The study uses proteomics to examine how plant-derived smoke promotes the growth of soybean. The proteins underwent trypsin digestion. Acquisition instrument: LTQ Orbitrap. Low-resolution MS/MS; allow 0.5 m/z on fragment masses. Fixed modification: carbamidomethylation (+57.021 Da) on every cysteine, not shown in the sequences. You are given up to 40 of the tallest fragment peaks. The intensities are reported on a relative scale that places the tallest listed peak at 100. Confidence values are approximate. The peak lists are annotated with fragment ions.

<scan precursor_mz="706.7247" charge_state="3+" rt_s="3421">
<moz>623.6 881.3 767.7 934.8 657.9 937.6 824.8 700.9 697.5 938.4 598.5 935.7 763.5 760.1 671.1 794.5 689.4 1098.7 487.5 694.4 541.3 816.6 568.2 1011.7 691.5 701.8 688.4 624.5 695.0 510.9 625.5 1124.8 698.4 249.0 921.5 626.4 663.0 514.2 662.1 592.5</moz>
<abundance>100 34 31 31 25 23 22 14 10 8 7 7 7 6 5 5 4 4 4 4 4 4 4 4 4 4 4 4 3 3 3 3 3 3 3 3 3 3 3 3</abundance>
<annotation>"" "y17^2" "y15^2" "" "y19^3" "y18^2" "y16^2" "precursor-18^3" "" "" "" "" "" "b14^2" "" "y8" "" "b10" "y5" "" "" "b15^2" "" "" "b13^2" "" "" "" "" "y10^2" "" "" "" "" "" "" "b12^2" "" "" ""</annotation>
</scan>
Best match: FPIINPATEDIIGHIPAATK
Confidence: confident, 99%
Modifications: none | Formula: C98H156N24O28 | Calculated mass: 2117.1521 Da | Matched intensity: 44% | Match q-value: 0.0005 | Order not fixed by the main ion series: P6-D10, P16-K20